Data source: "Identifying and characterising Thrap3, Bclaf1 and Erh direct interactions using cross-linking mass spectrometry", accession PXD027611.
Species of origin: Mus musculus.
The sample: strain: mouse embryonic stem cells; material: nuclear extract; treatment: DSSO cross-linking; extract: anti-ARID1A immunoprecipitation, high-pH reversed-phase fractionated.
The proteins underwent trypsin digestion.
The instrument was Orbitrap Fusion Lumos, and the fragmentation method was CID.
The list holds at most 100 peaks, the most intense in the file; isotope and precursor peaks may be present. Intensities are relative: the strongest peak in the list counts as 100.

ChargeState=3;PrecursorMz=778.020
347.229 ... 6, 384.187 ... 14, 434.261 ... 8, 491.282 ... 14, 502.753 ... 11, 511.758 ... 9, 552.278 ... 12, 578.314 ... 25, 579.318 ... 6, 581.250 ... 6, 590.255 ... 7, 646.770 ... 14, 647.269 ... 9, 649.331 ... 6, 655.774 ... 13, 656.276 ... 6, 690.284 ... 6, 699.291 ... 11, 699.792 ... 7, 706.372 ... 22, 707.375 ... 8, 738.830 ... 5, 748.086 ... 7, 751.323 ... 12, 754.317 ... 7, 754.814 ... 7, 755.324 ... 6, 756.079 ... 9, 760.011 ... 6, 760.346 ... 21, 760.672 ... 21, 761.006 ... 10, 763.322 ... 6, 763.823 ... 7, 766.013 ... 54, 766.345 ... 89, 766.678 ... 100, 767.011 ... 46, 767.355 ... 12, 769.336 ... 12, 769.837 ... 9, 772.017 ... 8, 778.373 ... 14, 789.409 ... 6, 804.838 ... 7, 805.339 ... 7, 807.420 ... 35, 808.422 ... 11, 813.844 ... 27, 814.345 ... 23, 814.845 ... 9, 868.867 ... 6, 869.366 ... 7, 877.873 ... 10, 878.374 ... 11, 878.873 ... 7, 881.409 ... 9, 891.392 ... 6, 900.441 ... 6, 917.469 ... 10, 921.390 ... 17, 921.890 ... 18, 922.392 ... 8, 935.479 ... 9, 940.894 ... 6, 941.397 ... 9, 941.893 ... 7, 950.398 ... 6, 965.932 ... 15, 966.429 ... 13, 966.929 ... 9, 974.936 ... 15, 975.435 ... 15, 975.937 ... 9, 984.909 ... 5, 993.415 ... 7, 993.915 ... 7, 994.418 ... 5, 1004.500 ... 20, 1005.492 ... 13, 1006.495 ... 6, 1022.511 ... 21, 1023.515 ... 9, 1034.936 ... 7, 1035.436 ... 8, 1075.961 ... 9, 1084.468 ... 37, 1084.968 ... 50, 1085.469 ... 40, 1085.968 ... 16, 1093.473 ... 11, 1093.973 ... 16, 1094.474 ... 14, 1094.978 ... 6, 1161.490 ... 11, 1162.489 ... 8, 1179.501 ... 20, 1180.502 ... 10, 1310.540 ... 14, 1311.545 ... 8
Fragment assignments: y3 347.23, b4 384.19, y4 434.26, y5 491.28, y10-18^2+ 502.75, y10^2+ 511.76, b6 552.28, y6 578.31, y6 M+1 579.32, y7 706.37, y7 M+1 707.38, p-18^3+ 772.02, y8-18 789.41, y8 807.42, y8 M+1 808.42, b10 881.41, y9-18 917.47, y9 935.48, y21-18^2+ 965.93, y21-18^2+ M+1 966.43, y21-18^2+ M+2 966.93, y21^2+ 974.94, y21^2+ M+1 975.44, y21^2+ M+2 975.94, y10-18 1004.50, y10 1022.51, y10 M+1 1023.52, b14-18 1161.49, b14-18 M+1 1162.49, b14 1179.50, b14 M+1 1180.50, b15 1310.54, b15 M+1 1311.55
What it could be:
1. APNTPASGANGDGS[Dehydrated]MSQTQSGSTVK (0.80)
2. APNTPASGANGD[Dehydrated]GSMSQTQSGSTVK (0.10)
Protein: Protease 1 (P15636)
Residues: 287-311
Protein's organism: Achromobacter lyticus